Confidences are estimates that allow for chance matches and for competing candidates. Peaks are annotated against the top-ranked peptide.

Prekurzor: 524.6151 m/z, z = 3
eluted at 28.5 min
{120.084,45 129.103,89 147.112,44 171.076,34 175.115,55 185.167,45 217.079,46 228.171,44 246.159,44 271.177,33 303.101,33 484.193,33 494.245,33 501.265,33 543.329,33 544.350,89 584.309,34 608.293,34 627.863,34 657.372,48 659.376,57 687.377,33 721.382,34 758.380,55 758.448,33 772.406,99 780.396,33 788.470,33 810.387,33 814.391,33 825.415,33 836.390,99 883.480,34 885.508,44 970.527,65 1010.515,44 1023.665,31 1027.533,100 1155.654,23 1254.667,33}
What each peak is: y1 +K 147.112; y5 544.350; y6 +D 659.376; y7 +V 758.448; y9 +PD 970.527; y10 +G 1027.533; y11 +K 1155.654; y12^2+ +V 627.863; b8 814.391; y1-18 129.103; y10-17 1010.515; b2-18 171.076; b6-18 584.309
Call: TSEVKGPDVDVNLAK
Confidence: 0.99
Formula: C67H114N18O25
Share of listed intensity explained: 37%
Cleavages seen: 8 of 14
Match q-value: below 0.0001
Residues whose order the peaks leave open: T1-E3, P7-D8, V11-A14

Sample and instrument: Species: Cyprinus carpio. The sample: material: skin mucus; treatment: Ichthyophthirius multifiliis exposure by cohabitation; time: 1 day post-exposure; group: exposed 1 day. Digestion protease: trypsin. Instrument: TripleTOF 5600.